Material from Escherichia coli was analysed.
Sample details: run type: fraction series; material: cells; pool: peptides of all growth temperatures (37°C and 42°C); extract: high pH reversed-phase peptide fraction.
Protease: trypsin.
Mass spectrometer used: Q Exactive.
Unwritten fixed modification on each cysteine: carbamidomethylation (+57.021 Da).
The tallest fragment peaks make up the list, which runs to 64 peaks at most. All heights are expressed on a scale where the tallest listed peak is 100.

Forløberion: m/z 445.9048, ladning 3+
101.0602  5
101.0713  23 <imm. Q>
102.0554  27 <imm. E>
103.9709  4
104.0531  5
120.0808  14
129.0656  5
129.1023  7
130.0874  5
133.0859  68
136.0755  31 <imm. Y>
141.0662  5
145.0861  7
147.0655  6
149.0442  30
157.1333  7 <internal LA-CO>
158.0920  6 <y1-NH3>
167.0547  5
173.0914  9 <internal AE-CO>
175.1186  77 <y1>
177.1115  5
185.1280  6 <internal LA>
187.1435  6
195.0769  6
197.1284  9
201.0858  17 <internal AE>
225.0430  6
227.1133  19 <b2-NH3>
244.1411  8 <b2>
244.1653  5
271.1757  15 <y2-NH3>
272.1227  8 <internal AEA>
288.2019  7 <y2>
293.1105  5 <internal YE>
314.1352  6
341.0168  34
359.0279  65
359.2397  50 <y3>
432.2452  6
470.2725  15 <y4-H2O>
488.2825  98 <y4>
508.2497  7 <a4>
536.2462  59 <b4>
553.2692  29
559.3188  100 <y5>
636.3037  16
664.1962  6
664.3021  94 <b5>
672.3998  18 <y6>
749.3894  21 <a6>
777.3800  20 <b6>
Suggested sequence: SRYEQLAEAIR (high, 99%)
PTMs: none
Error: -1.3 ppm
Explained intensity: 67%
From protein: Hydrogen peroxide-inducible genes activator (oxyR, P0ACQ6)
Location: 280-290
Residues the ladder does not order: S1-R2, Y3-E4